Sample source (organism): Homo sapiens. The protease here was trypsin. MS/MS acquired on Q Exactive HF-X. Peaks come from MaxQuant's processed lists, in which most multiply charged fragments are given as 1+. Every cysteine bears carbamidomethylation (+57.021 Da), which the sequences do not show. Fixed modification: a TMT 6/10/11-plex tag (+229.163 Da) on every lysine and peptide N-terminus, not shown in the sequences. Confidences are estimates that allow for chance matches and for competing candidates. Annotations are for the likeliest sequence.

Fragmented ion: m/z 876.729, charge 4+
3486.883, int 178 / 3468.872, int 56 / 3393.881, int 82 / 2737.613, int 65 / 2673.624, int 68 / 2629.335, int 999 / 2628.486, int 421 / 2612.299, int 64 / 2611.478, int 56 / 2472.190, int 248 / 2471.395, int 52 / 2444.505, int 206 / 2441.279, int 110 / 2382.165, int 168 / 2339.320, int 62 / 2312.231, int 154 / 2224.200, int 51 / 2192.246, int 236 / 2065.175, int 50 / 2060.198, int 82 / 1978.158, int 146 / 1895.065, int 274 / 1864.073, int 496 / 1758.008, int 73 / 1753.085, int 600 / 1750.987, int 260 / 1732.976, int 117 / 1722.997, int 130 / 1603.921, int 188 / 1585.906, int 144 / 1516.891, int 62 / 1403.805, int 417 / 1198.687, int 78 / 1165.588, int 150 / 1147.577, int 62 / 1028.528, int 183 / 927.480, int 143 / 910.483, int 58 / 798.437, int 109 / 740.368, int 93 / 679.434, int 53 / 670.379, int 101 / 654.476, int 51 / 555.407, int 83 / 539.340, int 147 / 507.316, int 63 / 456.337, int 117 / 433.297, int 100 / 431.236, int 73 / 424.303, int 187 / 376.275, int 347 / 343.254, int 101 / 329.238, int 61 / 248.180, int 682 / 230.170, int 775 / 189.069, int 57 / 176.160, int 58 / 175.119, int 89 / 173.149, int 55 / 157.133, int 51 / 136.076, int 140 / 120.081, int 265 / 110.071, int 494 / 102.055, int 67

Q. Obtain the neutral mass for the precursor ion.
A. Result 3502.887 Da; calc: (m/z − 1.00728) × 4.

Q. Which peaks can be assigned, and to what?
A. 102.06 imm(E), 110.07 imm(H), 120.08 imm(F), 136.08 imm(Y), 230.17 whole tag, 376.28 y1, 539.34 y2, 670.38 y3, 798.44 y4, 927.48 y5, 1028.53 y6, 1147.58 y7-H2O, 1165.59 y7, 1403.81 b8, 1516.89 b9, 1585.91 b10-H2O, 1603.92 b10, 1723.00 a11, 1732.98 b11-H2O, 1750.99 b11, 1864.07 b12, 2060.20 b14-H2O, 2192.25 b15, 2339.32 b16

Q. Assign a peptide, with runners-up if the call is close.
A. RKPVEGYDISFLITNFHTEQMYK (confidence 99%)

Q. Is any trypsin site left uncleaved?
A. Cleavage was missed after R1, for a total of 1.

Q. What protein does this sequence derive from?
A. Actin-related protein 2/3 complex subunit 4 (ARPC4, P59998), residues 106 to 128.

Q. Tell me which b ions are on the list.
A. b8, b9, b10, b11, b12, b15 and b16.

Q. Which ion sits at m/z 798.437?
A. The ion at m/z 798.437 is y4, corresponding to the last 4 residues (QMYK), charge 1+.